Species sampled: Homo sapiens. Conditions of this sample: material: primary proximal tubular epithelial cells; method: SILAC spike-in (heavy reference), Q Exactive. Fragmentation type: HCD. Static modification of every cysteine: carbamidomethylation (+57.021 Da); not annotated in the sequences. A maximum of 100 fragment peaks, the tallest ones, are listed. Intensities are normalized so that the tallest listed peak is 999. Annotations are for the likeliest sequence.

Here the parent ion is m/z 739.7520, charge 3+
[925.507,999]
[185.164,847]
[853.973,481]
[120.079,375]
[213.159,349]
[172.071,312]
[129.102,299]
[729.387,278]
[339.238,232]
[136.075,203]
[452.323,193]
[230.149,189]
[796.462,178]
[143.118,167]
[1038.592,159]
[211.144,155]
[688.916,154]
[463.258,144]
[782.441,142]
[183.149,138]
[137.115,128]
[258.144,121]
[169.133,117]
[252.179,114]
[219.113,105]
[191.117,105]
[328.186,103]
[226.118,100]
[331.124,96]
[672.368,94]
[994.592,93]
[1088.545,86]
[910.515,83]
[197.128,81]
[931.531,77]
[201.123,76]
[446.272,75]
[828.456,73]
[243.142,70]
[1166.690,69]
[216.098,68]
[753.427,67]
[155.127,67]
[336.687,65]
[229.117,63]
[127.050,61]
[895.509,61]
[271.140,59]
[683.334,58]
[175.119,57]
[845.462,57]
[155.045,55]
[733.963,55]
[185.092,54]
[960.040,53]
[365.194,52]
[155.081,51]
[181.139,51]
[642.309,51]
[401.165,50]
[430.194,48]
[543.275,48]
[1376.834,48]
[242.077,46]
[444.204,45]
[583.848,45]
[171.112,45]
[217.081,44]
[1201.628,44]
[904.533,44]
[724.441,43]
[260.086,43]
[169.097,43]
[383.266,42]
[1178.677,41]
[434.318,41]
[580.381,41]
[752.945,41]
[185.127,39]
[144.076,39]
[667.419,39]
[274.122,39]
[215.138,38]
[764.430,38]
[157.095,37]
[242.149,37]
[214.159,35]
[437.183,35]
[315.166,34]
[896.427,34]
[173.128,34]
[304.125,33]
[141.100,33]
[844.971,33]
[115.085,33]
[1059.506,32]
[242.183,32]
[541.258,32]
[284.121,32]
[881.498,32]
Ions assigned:
* 175.12 = y1
* 216.10 = internal SGA
* 226.12 = internal GAP
* 242.08 = internal DSG-H2O
* 260.09 = internal DSG
* 284.12 = internal GPE
* 328.19 = internal VLD
* 331.12 = internal DSGA
* 336.69 = y6^2
* 339.24 = internal PIK
* 365.19 = y7^2
* 446.27 = y4
* 452.32 = internal PIKI
* 463.26 = y9^2
* 583.85 = y11^2
* 672.37 = y6
* 688.92 = y13^2
* 724.44 = y14^2
* 729.39 = y7
* 752.95 = y15^2
* 796.46 = y16^2
* 828.46 = y8
* 844.97 = y17-H2O^2
* 845.46 = y17-NH3^2
* 853.97 = y17^2
* 910.52 = y18^2
* 925.51 = y9
* 1038.59 = y10
* 1166.69 = y11
* 1376.83 = y13
Plausible peptides:
1. (ac)-QKVLDSGAPIKIPVGPETLGR | 85%
Precursor mass error: -8.4 ppm; Matched intensity: 39%; Bonds covered: 14 of 20; Protein match: ATP synthase F(1) complex subunit beta, mitochondrial (ATP5F1B, P06576); Measured neutral mass: 2216.234 Da; Order not shown by the fragments: Q1-V3, P9-I10, P16-E17, T18-G20